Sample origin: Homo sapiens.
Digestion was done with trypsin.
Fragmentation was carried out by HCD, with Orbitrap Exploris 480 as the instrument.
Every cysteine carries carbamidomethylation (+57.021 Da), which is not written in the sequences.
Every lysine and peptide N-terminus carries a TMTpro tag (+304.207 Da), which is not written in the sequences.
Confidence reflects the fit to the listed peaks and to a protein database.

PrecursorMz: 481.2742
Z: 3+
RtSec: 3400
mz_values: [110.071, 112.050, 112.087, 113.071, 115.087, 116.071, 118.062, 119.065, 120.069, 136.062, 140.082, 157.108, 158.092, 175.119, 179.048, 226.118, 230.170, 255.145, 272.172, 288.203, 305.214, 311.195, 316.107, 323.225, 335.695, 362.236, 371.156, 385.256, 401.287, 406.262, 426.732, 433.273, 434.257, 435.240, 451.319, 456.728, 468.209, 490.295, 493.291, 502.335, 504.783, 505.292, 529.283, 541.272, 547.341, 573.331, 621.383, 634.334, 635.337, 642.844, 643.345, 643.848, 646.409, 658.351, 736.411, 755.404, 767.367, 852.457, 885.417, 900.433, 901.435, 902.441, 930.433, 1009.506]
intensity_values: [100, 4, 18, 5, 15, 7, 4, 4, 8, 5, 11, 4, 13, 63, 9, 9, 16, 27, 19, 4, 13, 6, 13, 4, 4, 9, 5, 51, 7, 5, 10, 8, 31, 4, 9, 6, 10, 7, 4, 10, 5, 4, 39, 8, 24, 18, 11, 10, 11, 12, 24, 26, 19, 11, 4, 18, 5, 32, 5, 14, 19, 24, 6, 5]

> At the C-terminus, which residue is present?
Arginine, symbol R.

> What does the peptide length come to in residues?
Number of residues: 10.

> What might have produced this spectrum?
ERPPGTDIPR - 0.99

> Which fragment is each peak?
112.087: immonium R-NH3; 157.108: y1-H2O; 158.092: y1-NH3; 175.119: y1; 255.145: y2-NH3; 272.172: y2; 305.214: cleaved tag; 335.695: b3-NH3++; 371.156: internal PGTD; 385.256: y3; 406.262: a1; 426.732: y8++; 434.257: b1; 468.209: internal PPGTD; 504.783: y9++; 529.283: b7++; 573.331: b2-NH3; 658.351: y6; 755.404: y7; 852.457: y8